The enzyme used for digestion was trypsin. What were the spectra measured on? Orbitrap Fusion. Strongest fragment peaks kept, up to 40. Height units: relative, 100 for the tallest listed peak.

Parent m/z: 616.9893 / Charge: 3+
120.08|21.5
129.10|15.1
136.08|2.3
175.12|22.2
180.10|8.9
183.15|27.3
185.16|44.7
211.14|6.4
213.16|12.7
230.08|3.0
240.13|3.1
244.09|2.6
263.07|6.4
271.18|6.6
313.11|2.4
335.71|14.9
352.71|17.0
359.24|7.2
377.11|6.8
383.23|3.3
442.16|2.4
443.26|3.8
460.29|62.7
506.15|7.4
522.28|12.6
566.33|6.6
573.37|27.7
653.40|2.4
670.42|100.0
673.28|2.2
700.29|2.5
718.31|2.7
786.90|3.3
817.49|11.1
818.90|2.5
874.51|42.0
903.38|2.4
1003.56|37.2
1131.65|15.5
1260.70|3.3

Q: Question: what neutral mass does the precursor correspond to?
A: 1847.946 Da, obtained as 3 × (m/z − 1.00728).

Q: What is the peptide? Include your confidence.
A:
1. VLM(ox)DNEKEGFPITALR, probability 99%

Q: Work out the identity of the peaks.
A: {"175.12": "y1", "359.24": "y3", "460.29": "y4", "573.37": "y5", "670.42": "y6", "335.71": "y6²⁺", "817.49": "y7", "874.51": "y8", "1003.56": "y9", "1131.65": "y10", "566.33": "y10²⁺", "1260.70": "y11", "818.90": "y14²⁺", "213.16": "b2", "718.31": "b6", "271.18": "y2-NH3", "443.26": "y4-NH3", "653.40": "y6-NH3", "786.90": "y14-CH4SO²⁺", "700.29": "b6-H2O", "185.16": "a2", "183.15": "int PI-CO", "211.14": "int PI", "230.08": "int DN", "244.09": "int NE", "263.07": "int M(ox)D", "377.11": "int M(ox)DN", "383.23": "int PITA", "506.15": "int M(ox)DNE", "120.08": "imm. F"}

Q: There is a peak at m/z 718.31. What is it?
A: Identity of m/z 718.31: b6 - the first 6 residues (VLMDNE), charge 1+.

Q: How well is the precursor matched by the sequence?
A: Referenced to the computed m/z of 616.9890, the error is +0.5 ppm.

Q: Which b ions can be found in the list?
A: b2 and b6.

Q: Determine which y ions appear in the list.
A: y1, y3, y4, y5, y6, y7, y8, y9, y10, y11 and y14.